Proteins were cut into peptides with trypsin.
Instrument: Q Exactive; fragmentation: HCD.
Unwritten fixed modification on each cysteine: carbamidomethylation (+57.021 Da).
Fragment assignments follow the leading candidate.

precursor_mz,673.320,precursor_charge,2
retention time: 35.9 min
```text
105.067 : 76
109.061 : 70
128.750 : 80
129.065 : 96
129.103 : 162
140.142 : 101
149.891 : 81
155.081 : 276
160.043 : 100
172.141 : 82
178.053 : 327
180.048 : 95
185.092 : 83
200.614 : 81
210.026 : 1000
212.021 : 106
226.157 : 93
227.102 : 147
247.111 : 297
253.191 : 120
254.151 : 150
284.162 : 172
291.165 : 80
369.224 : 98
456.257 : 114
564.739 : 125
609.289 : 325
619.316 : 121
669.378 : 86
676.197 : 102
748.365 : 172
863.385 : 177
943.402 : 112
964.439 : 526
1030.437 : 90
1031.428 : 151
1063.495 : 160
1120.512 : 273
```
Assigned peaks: 369.22 -> y3 +PPR, 456.26 -> y4 +S, 619.32 -> y5 +Y, 748.37 -> y6 +E, 863.39 -> y7 +D, 964.44 -> y8 +T, 1063.50 -> y9 +V, 1120.51 -> y10 +G, 609.29 -> y11^2 +P, 129.07 -> b2 +GA, 254.15 -> internal-PGV
What it could be:
* GAPGVTDEYSPPR, 99%
Calculated mass: 1344.6310 Da; Intensity explained: 34%; Neutral mass: 1344.625 Da